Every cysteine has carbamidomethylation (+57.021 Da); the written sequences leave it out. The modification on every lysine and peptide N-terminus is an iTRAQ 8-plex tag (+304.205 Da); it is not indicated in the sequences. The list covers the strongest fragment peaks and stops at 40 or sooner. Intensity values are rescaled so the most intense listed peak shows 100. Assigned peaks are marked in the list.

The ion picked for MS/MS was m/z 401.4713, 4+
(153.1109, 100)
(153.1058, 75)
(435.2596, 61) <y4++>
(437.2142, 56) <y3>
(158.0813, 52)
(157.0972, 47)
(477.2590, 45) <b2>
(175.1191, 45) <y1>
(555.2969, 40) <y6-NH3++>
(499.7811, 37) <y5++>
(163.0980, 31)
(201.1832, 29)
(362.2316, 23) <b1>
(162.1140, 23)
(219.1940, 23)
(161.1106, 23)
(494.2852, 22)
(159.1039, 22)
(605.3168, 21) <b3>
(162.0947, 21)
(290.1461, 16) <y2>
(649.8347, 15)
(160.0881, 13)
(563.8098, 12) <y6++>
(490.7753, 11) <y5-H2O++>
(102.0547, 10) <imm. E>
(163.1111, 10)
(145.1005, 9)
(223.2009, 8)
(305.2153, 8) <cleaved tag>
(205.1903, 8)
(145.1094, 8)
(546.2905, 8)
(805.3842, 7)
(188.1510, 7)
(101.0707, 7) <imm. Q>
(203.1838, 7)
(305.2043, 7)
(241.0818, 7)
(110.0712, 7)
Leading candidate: GDQEKFDR
Conf.: secure, 99%
Could also be: none close
Modifications: only the fixed ones
Elemental formula: C55[13C]14H111N19[15N]2O22
Theoretical neutral mass: 1601.8623 Da
Precursor mass error: -3.9 ppm
Matched intensity: 40%
Bonds covered: 7 of 7
Measured neutral mass: 1601.856 Da

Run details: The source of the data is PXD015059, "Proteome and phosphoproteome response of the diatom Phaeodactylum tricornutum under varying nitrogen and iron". The analysed material came from Phaeodactylum tricornutum. The experiment used LTQ Orbitrap Velos as its mass spectrometer.